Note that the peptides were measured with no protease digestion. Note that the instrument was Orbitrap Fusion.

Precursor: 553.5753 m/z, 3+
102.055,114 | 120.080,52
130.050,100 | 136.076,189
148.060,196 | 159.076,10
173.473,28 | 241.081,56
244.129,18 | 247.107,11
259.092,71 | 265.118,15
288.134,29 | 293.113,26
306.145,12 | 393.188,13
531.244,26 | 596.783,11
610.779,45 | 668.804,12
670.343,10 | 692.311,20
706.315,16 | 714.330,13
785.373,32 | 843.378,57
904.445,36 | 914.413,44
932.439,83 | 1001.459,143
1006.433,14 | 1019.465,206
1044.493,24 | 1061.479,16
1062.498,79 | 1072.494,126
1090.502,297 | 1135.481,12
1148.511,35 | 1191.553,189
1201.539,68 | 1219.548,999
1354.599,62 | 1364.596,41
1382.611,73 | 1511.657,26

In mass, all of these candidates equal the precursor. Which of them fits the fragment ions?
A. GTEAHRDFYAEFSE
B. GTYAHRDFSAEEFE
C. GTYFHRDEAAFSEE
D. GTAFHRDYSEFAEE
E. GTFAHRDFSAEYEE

Selected: E, GTFAHRDFSAEYEE. The b and y ions that match come to 5 for A, 4 for B, 6 for C, 7 for D and 12 for E.

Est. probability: 99%
Peak annotations:
| m/z | ion |
|---|---|
| 148.060 | y1 +E |
| 159.076 | b2 +GT |
| 306.145 | b3 +F |
| 670.343 | b6 +AHR |
| 785.373 | b7 +D |
| 393.188 | b7^2 |
| 932.439 | b8 +F |
| 1019.465 | b9 +S |
| 1090.502 | b10 +A |
| 1219.548 | b11 +E |
| 1382.611 | b12 +Y |
| 1511.657 | b13 +E |
| 130.050 | y1-18 |
| 259.092 | y2-18 |
| 288.134 | b3-18 |
| 1001.459 | b9-18 |
| 1072.494 | b10-18 |
| 1201.539 | b11-18 |
| 1364.596 | b12-18 |
| 904.445 | a8 |
| 1191.553 | a11 |
| 265.118 | internal EY-28 |
| 293.113 | internal EY |
| 102.055 | immonium E |
| 120.080 | immonium F |
| 136.076 | immonium Y |